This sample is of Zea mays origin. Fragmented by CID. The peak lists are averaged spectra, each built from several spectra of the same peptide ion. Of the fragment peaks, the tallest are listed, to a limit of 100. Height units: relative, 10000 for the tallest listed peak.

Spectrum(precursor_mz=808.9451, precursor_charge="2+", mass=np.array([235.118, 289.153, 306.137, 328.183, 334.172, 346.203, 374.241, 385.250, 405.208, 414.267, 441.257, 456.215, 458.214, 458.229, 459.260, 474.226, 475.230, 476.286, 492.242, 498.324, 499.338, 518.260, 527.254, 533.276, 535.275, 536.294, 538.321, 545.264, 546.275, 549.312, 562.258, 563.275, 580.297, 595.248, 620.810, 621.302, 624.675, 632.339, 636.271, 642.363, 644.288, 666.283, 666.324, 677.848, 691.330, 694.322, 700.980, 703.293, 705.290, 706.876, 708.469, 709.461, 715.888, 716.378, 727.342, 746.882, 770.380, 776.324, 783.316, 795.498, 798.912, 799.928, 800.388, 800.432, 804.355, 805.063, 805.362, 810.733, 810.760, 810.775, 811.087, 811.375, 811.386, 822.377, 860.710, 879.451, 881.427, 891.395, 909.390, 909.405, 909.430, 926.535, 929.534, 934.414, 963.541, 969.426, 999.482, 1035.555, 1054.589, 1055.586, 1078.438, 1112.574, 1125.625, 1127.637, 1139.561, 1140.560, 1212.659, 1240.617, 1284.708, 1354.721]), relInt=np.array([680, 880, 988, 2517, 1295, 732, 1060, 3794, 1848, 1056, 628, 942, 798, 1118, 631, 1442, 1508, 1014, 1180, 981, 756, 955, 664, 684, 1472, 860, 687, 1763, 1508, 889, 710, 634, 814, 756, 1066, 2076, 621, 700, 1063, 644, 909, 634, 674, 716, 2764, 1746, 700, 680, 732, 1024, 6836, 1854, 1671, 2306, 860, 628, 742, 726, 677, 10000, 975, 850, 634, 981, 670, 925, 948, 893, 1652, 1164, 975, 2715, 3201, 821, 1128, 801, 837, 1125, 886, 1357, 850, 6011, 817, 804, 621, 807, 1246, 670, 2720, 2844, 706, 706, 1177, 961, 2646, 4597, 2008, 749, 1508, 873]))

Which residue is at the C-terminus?
R, arginine.

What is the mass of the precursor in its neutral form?
Take the m/z, subtract 1.00728, multiply what remains by 2, and you get 1615.876 Da.

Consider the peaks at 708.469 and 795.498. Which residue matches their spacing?
The peaks are 87.029 apart, matching serine (S) with residue mass 87.032.

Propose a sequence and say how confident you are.
1. SVFASAQMSPILPLR - 0.99

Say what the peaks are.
{"306.14": "int(FAS)", "334.17": "b3", "385.25": "y3", "405.21": "b4", "474.23": "b5-18", "492.24": "b5", "498.32": "y4", "535.28": "a6", "545.26": "b6-18", "563.28": "b6", "642.36": "y12(2+)", "691.33": "b7", "706.88": "y13-18(2+)", "708.47": "y6", "709.46": "y6 iso1", "715.89": "y13(2+)", "716.38": "y13(2+) iso1", "795.50": "y7", "799.93": "precursor-18(2+)", "800.43": "precursor-17(2+)", "804.36": "b8-18", "822.38": "b8", "891.40": "b9-18", "909.41": "b9", "926.54": "y8", "1054.59": "y9", "1055.59": "y9 iso1", "1125.63": "y10", "1212.66": "y11"}

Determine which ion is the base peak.
Assignment for m/z 795.498: y7, i.e. the last 7 residues (SPILPLR), charge 1+.

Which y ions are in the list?
y3, y4, y6, y7, y8, y9, y10, y11, y12 and y13.

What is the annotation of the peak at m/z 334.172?
m/z 334.172 is b3: the first 3 residues (SVF), charge 1+.

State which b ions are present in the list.
b3, b4, b5, b6, b7, b8 and b9.